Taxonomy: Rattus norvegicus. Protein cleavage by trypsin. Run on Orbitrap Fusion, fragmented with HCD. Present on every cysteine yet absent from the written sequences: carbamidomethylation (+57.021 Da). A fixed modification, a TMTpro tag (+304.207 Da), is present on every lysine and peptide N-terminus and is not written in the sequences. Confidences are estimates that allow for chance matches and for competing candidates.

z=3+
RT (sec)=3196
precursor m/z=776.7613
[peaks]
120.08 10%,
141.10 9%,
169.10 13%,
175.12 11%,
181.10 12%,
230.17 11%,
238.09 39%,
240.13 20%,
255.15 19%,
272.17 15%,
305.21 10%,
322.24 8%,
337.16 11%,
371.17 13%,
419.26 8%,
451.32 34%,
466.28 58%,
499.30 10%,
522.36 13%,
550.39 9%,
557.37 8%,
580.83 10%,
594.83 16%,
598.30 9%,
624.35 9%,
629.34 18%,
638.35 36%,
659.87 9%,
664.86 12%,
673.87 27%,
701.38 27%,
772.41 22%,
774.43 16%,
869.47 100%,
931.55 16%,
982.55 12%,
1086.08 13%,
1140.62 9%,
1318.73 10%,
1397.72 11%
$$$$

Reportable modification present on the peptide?
The answer is no.

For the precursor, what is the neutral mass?
Take the m/z, subtract 1.00728, multiply what remains by 3, and you get 2327.262 Da.

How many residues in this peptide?
It contains 18 residues.

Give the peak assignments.
ion	m/z
y_1	175.12
y_2	272.17
y_4	499.30
y_6	701.38
y_7	772.41
y_8	869.47
y_9	982.55
y_11	1140.62
y_13	1397.72
b_5	931.55
b_5^2+	466.28
b_7^2+	594.83
b_8^2+	638.35
b_9^2+	673.87
y_2-NH3	255.15
b_2-NH3	557.37
b_8-H2O^2+	629.34
b_9-H2O^2+	664.86
internal PA-CO	141.10
internal PA	169.10
internal PAA	240.13
internal PAAM	371.17
internal PAAMVQ	598.30
cleaved tag	305.21

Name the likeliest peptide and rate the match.
1) RILEDQESALPAAMVQPR (0.99)

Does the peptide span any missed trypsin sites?
Missed after R1; count 1.

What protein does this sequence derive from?
6-phosphogluconolactonase (Pgls, P85971), residues 214 to 231 (not unique: other genes encoding it, 1).

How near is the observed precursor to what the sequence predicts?
The mass error is +1.2 ppm, as the calculated m/z is 776.7603.